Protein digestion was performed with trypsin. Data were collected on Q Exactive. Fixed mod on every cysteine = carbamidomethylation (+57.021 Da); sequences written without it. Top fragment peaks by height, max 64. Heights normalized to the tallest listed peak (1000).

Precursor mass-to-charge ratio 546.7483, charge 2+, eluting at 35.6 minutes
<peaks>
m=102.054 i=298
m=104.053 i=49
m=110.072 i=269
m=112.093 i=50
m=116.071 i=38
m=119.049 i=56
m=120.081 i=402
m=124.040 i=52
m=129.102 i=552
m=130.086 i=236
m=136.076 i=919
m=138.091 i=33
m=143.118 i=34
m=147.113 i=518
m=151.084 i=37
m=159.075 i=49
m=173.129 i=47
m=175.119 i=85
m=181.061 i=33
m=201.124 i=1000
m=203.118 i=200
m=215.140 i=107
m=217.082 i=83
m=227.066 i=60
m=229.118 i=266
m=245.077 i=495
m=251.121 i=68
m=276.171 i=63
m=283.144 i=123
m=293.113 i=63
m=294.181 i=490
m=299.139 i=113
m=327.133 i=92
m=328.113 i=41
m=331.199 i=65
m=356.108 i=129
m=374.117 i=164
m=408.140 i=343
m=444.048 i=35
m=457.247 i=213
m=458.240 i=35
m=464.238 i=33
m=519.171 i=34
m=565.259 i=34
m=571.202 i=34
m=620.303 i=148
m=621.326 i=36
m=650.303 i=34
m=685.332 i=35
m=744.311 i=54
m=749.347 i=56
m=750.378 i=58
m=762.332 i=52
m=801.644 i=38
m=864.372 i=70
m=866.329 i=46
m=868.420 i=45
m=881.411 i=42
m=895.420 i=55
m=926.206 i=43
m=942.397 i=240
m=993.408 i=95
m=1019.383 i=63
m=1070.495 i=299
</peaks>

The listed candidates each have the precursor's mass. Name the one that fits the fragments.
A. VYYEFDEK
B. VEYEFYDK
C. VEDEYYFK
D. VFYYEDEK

Answer: C

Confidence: high, 99%
Interpreted peaks: imm E at 102.054 | imm F at 120.081 | y1-H2O at 129.102 | y1-NH3 at 130.086 | imm Y at 136.076 | y1 at 147.113 | a2 at 201.124 | internal-ED-CO at 217.082 | internal-ED-H2O at 227.066 | b2 at 229.118 | internal-ED at 245.077 | y2-H2O at 276.171 | internal-EY at 293.113 | y2 at 294.181 | internal-YY-CO at 299.139 | internal-YY at 327.133 | internal-EDE-H2O at 356.108 | internal-EDE at 374.117 | internal-DEY at 408.140 | y3 at 457.247 | internal-DEYY at 571.202 | y4 at 620.303 | y5 at 749.347 | y6 at 864.372 | y7 at 993.408